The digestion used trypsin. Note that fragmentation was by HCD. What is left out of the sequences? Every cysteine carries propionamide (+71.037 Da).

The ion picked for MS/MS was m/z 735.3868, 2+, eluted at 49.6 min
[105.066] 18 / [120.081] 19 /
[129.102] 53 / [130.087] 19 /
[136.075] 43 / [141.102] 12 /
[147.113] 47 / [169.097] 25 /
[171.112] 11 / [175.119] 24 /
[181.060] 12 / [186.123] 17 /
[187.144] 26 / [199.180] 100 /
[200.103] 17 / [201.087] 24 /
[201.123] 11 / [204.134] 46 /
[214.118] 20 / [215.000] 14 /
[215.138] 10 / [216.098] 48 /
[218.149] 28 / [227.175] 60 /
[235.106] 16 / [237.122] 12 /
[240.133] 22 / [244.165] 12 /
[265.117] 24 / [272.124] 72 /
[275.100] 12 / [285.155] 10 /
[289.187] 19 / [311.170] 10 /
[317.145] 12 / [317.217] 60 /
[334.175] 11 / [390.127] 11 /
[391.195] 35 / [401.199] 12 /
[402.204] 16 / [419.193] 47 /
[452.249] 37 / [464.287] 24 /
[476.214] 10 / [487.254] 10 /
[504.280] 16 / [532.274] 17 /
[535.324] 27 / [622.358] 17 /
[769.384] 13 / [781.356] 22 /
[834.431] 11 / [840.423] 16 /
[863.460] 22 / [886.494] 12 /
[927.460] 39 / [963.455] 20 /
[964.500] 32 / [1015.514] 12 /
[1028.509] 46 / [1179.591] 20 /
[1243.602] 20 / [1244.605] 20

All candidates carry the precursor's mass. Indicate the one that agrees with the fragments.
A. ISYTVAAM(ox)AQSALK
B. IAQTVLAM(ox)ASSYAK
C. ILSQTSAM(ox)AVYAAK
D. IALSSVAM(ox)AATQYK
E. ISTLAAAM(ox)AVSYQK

Candidate C. b and y ion matches: 2 for A, 2 for B, 11 for C, 1 for D and 2 for E.

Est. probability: 99%
Peak labels:
| m/z | ion |
|---|---|
| 129.102 | y1-H2O |
| 130.087 | y1-NH3 |
| 136.075 | Y immonium |
| 147.113 | y1 |
| 199.180 | a2 |
| 201.123 | y2-NH3 |
| 218.149 | y2 |
| 227.175 | b2 |
| 289.187 | y3 |
| 317.145 | internal SQT |
| 334.175 | internal AVY |
| 452.249 | y4 |
| 622.358 | y6 |
| 769.384 | y7 |
| 840.423 | y8 |
| 863.460 | y9-CH4SO |
| 927.460 | y9 |
| 1028.509 | y10 |
| 1179.591 | y12-CH4SO |
| 1243.602 | y12 |
| 1244.605 | y12 iso1 |